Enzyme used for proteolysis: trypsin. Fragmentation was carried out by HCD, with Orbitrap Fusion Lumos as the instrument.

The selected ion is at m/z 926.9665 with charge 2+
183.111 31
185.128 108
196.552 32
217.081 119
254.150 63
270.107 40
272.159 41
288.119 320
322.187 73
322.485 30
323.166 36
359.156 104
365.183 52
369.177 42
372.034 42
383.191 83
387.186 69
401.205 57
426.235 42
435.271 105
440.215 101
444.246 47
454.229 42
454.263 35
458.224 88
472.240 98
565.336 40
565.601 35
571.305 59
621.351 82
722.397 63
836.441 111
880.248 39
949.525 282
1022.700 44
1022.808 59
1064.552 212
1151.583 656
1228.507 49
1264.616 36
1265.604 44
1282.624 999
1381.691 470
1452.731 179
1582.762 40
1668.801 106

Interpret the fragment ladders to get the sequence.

The precursor ion at m/z 926.9665 carries charge 2+, so its neutral mass is 1851.918 Da.

In the y series, reading runs from the C-terminus and begins at water plus a proton (19.018):
y2 322.187: +303.169 = perhaps F + R (order unknown)
y3 435.271: +113.084 = L/I
y4 621.351: +186.080 = W
y5 722.397: +101.046 = T
y6 836.441: +114.044 = N
y7 949.525: +113.084 = L/I
y8 1064.552: +115.027 = D
y9 1151.583: +87.031 = S
y10 1282.624: +131.041 = M
y11 1381.691: +99.067 = V
y12 1452.731: +71.040 = A
y14 1668.801: +216.070 = perhaps D + T, or E + S (order unknown)
From the last y ion up to MH+: 184.12 = perhaps A + L/I (order unknown)

Take a proton (1.007) as the start and read the b series from the N-terminus:
b2 185.128: +184.121 = perhaps A + L/I (order unknown)
b3 272.159: +87.031 = S
b4 401.205: +129.046 = E
b5 472.240: +71.035 = A
b6 571.305: +99.065 = V

Sequence with mass gaps: (184.121 Da)SEAVMSDLNTWL(303.169 Da). L is written for L/I.

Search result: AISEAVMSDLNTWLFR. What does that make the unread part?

AI accounts for the 184.121 gap (calc. 184.121).
FR accounts for the 303.169 gap (calc. 303.170).
Total: 1851.919 Da calculated, 1851.918 Da from the precursor.

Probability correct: 99%
Annotated peaks: 185.128 = b2; 217.081 = int. SE; 254.150 = b3-H2O; 270.107 = int. SEA-H2O; 272.159 = b3; 288.119 = int. SEA; 322.187 = y2; 383.191 = b4-H2O; 387.186 = int. SEAV; 401.205 = b4; 435.271 = y3; 444.246 = a5; 454.229 = b5-H2O; 472.240 = b5; 571.305 = b6; 621.351 = y4; 722.397 = y5; 836.441 = y6; 949.525 = y7; 1064.552 = y8; 1151.583 = y9; 1264.616 = y10-H2O; 1265.604 = y10-NH3; 1282.624 = y10; 1381.691 = y11; 1452.731 = y12; 1668.801 = y14